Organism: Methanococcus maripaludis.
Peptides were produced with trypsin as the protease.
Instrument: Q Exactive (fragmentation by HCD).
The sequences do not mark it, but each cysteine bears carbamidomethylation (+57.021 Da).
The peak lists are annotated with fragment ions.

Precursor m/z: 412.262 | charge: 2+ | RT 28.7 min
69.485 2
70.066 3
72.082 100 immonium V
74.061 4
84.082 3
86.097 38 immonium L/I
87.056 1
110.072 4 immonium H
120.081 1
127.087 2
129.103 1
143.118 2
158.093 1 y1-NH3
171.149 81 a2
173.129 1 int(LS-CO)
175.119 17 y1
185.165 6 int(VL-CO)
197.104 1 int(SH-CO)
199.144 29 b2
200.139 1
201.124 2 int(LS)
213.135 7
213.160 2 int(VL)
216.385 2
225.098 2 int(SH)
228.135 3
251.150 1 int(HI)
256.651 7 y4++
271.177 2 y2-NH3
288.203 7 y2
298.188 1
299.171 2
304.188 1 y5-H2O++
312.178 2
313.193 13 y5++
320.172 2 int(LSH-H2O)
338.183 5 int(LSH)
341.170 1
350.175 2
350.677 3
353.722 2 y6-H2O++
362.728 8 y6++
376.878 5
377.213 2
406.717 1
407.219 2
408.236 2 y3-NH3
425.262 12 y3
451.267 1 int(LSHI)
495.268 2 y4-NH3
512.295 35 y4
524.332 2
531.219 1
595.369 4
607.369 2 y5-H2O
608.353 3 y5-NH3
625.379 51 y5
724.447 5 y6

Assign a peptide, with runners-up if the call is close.
VVLSHIR, fairly high
Probable co-eluting peptide: GGIAVIHR, 2+, precursor 411.75. Ions: 228.135: b3 | 299.171: b4 | 312.178: y2 | 524.332: y4 | 595.369: y5